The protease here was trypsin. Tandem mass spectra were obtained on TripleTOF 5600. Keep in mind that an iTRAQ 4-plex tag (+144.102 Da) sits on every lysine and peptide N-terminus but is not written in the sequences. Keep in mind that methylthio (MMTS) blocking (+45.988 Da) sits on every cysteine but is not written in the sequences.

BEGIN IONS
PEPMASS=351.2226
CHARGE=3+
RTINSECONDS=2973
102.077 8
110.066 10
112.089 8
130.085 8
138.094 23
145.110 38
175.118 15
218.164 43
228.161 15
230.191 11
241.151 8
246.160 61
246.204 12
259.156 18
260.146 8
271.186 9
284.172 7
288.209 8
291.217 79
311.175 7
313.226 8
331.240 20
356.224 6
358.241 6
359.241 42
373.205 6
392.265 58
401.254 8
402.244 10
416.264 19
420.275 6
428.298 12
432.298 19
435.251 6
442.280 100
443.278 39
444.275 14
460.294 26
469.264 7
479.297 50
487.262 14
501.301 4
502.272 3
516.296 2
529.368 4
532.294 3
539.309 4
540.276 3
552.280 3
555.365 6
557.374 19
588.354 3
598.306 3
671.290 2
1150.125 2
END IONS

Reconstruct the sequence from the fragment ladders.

For precursor m/z 351.2226 and charge 3+: neutral mass 1050.646 Da.

y ladder from the C-terminus, baseline water + proton = 19.018:
y1 291.217: +272.199 = K(+144.10)
y2 392.265: +101.048 = T
y3 479.297: +87.032 = S
Mass difference, last y ion to MH+: 572.36 = a gap, not read here

Stepping through the b ions from the N-terminus, beginning from a proton (1.007):
b1 246.160: +245.153 = T with the terminal +144.10
b2 359.241: +113.081 = L/I
b3 460.294: +101.053 = T

From b 460.294, y 479.297 and the neutral mass: 113.07 = L/I

Spectrum assigned to TLTLSTK (calc. 1050.653 Da). The masses do not tell L from I, so that choice is not read from the ladders.

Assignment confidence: 0.99
Fragment annotation: 291.217 = y1; 392.265 = y2; 479.297 = y3; 246.160 = b1; 359.241 = b2; 460.294 = b3; 442.280 = b3-H2O; 555.365 = b4-H2O; 218.164 = a1; 432.298 = a3; 145.110 = cleaved tag